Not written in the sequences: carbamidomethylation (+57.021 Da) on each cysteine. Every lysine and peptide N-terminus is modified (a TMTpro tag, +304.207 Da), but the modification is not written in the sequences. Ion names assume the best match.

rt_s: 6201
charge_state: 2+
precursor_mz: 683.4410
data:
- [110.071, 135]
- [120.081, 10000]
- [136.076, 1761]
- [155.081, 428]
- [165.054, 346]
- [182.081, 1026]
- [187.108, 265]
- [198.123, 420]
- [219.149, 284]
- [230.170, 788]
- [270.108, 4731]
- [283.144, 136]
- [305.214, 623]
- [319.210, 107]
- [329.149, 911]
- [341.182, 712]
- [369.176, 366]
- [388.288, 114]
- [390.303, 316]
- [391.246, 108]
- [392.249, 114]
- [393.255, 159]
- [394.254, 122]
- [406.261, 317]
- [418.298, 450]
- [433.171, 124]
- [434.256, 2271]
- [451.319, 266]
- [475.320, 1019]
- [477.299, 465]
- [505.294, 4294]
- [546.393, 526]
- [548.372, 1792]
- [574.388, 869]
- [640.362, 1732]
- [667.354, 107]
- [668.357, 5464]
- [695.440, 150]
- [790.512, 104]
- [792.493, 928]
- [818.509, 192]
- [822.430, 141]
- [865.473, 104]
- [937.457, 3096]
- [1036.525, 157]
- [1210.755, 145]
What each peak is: imm(F) at 120.081 | y(2) at 548.372 | b(2) at 475.320 | y(4) at 792.493 | b(3) at 574.388 | tag ion at 305.214 | a(3) at 546.393 | b(1) at 418.298 | a(1) at 390.303 | y(1) at 451.319 | b(5) at 818.509 | y(3) at 695.440 | a(5) at 790.512
Top hit: IGVPFPK
Match confidence: secure
Alternatives: none
Modified residues: only the fixed ones
Intensity explained: 35%
Cleavages seen: 6 of 6
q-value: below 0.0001
Observed mass: 1364.867 Da
Stretches of unproven order: none

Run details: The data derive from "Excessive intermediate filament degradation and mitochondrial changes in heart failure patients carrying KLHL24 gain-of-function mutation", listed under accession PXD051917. The specimen is from Homo sapiens. Protease used: trypsin. Acquired on Orbitrap Exploris 480 with HCD.